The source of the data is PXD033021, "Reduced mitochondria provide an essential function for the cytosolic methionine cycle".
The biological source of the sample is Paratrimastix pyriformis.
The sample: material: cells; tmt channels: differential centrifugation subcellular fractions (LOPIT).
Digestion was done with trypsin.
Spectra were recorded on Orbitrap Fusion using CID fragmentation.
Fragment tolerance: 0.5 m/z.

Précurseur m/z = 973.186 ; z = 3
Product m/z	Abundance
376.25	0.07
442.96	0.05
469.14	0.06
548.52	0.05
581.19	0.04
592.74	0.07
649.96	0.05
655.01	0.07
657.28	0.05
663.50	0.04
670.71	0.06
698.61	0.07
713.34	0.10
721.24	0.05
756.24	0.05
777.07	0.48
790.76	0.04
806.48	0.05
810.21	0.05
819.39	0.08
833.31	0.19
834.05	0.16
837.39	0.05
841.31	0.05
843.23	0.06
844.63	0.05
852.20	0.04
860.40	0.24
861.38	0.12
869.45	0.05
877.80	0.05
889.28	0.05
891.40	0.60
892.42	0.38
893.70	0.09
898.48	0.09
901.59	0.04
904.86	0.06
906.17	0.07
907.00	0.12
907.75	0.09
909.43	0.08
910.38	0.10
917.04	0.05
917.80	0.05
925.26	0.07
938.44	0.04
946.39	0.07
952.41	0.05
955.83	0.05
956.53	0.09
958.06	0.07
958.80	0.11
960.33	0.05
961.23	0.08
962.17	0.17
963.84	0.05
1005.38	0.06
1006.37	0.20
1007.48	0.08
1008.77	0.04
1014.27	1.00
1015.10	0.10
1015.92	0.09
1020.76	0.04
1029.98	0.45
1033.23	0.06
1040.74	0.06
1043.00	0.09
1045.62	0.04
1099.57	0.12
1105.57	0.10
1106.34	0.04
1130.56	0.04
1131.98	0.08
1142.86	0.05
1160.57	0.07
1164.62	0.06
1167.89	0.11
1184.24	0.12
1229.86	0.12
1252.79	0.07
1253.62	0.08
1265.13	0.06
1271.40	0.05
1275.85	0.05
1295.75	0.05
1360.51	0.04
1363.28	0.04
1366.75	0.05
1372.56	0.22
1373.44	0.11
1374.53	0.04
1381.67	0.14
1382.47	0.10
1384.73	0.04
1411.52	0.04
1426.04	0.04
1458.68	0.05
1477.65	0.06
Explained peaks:
| m/z | ion |
|---|---|
| 721.24 | y7 |
| 891.40 | y9 |
| 1006.37 | y10 |
| 1105.57 | y11 |
| 1029.98 | y19++ |
| 860.40 | b6 |
| 713.34 | b11++ |
| 777.07 | b12++ |
| 833.31 | b13++ |
| 907.00 | b14++ |
| 956.53 | b15++ |
| 1014.27 | b16++ |
| 1043.00 | b17++ |
| 1099.57 | b18++ |
| 1372.56 | b24++ |
| 898.48 | b14-NH3++ or b14-H2O++ |
| 861.38 | b6 13C |
| 892.42 | y9 13C |
| 1007.48 | y10 13C |
Assignment: [TMT6plex]-VNNSTDRPVLVQIFVDGISVMGGDR (very strong)
Monoisotopic mass: 2916.5330 Da
Matched intensity: 47%
Bond coverage: 10 of 24
Source protein: Uncharacterized protein (PAPYR_1286, A0ABQ8UUR5)
Location: 46-70
Protein's organism: Paratrimastix pyriformis
Neutral mass: 2916.536 Da
Residues whose order the peaks leave open: V1-D6, R7-V11, S19-D24